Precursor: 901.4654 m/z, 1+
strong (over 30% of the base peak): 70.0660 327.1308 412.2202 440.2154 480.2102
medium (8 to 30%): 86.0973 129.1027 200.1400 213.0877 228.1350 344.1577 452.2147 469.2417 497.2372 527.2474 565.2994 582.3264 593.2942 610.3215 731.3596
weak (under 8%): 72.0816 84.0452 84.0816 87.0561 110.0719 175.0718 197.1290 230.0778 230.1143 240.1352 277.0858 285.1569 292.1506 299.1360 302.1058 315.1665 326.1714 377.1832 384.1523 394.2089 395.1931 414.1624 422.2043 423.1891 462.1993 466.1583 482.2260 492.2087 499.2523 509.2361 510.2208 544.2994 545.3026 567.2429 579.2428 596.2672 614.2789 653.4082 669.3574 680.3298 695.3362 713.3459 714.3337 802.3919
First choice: GLPDNISSV - probable, 90%
Error: +3.2 ppm | Intensity explained: 57% | Bonds covered: 3 of 8 | Order taken from the database: G1-L2, P3-N5, S7-V9
Interpreted peaks: [(70.0660, "immonium P"), (72.0816, "immonium V"), (86.0973, "immonium L/I"), (87.0561, "immonium N"), (292.1506, "y3"), (315.1665, "int. NIS"), (326.1714, "int. LPD"), (327.1308, "int. PDN"), (440.2154, "int. LPDN"), (469.2417, "a5"), (480.2102, "b5-NH3"), (497.2372, "b5"), (527.2474, "int. PDNIS"), (582.3264, "a6"), (593.2942, "b6-NH3"), (610.3215, "b6"), (614.2789, "int. PDNISS"), (680.3298, "b7-NH3"), (713.3459, "y7-H2O"), (714.3337, "y7-NH3"), (731.3596, "y7")]

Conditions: The sample originates from Homo sapiens. Recorded for this sample: strain: HAP1; material: cultured cells; extract: HLA class I immunopeptides (W6/32 immunoprecipitation). The workflow contained no protease digestion step. Instrument used: Q Exactive HF. Fragmentation used: HCD.